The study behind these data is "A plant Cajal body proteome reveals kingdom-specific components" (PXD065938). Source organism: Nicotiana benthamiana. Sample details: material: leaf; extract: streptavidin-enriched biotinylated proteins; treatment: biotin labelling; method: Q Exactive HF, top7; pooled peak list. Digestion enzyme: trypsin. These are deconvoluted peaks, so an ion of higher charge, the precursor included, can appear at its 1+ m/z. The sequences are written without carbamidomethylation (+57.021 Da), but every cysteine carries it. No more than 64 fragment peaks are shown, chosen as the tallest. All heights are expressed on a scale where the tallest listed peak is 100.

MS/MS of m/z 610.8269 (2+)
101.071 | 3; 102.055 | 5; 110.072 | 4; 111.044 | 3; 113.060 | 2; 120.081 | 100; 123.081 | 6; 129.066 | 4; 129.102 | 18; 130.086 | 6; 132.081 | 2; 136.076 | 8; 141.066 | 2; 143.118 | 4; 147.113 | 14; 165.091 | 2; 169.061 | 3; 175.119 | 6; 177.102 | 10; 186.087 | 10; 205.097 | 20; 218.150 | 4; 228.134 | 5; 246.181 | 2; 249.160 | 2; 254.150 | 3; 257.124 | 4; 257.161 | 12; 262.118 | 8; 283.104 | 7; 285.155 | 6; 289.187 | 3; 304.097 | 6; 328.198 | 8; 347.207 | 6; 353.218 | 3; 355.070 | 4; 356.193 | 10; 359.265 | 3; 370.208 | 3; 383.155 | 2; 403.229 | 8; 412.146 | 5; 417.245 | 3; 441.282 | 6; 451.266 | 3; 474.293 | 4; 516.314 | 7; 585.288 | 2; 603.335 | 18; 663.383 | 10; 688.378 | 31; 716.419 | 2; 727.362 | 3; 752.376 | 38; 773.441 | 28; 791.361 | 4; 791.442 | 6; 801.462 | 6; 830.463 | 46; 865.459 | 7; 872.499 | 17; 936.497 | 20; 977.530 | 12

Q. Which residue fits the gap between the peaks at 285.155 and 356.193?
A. The gap equals 71.038 and corresponds to alanine (A), which has a residue mass of 71.037.

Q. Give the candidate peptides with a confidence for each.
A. GAGVAIPM(+15.99)FSVR [99%]

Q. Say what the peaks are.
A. a2 at 101.071, imm(F) at 120.081, b2 at 129.066, y1 at 175.119, b3 at 186.087, int AGV at 228.134, y2-NH3 at 257.161, b4 at 285.155, a5 at 328.198, b5 at 356.193, b6-H2O at 451.266, y6-CH4SO at 688.378, y6 at 752.376, y7-CH4SO at 801.462, y7 at 865.459, y8-CH4SO at 872.499, y8 at 936.497

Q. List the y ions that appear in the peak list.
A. y1, y6, y7 and y8.